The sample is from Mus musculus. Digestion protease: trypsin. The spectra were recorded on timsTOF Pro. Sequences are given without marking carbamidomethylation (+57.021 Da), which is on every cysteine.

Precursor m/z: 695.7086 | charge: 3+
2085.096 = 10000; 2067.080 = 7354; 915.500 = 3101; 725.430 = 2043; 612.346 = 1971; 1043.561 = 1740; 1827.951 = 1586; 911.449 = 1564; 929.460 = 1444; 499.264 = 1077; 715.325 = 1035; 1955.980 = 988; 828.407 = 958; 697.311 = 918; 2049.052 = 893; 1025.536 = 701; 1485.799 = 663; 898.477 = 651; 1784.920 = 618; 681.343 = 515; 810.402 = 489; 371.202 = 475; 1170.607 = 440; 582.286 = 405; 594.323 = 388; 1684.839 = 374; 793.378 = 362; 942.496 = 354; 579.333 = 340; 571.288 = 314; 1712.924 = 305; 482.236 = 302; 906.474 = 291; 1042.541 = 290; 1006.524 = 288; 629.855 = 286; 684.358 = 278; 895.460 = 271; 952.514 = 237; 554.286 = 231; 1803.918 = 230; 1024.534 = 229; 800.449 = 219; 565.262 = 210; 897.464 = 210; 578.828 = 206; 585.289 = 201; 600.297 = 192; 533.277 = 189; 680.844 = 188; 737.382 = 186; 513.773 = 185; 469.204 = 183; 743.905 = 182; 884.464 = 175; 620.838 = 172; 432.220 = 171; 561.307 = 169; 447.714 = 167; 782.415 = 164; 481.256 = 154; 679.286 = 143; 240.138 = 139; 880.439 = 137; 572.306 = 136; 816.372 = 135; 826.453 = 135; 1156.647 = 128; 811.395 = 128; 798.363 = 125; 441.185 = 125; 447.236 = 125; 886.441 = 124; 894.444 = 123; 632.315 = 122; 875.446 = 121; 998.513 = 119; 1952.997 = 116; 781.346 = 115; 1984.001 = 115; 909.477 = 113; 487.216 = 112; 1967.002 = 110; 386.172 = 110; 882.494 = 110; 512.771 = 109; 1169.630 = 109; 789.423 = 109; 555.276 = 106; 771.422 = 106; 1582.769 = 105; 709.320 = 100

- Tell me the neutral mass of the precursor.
  2084.104 Da, from (m/z − 1.00728) × 3.

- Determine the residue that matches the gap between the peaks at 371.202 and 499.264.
  Here the gap is 128.062, a match for glutamine (Q) with its residue mass of 128.059.

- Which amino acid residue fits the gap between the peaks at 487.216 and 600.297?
  With a residue mass of 113.084, leucine or isoleucine (L/I) matches the gap of 113.081.

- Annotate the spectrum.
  {"y(3) +HSK": 371.202, "y(4) +Q": 499.264, "y(5) +I": 612.346, "y(6) +L": 725.430, "y(7) +W[+3.9949]": 915.500, "y(8) +Q": 1043.561, "y(9) +L": 1156.647, "y(9)++": 578.828, "y(12) +DIT": 1485.799, "y(14) +NI": 1712.924, "y(15) +D": 1827.951, "b(4)": 487.216, "b(5) +I": 600.297, "b(6) +D": 715.325, "b(7) +I": 828.407, "b(8) +T": 929.460, "b(9) +L": 1042.541, "b(10) +Q": 1170.607, "b(11)++ +W[+3.9949]": 680.844, "b(12)++ +L": 737.382, "y(4)-H2O": 481.256, "y(4)-NH3": 482.236, "y(7)-NH3": 898.477, "y(8)-H2O": 1025.536, "y(8)-NH3++": 513.773, "y(10)-NH3++": 620.838, "b(2)-H2O": 240.138, "b(4)-H2O": 469.204, "b(5)-H2O": 582.286, "b(6)-H2O": 697.311, "b(7)-H2O": 810.402, "b(7)-NH3": 811.395, "b(8)-H2O": 911.449, "b(9)-H2O": 1024.534, "b(9)-H2O++": 512.771, "a(5)": 572.306, "precursor": 2085.096}

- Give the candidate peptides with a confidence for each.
  EKDNIDITLQW[+3.9949]LIQHSK
Confidence: 90%

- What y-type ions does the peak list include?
  y3, y4, y5, y6, y7, y8, y9, y12, y14 and y15.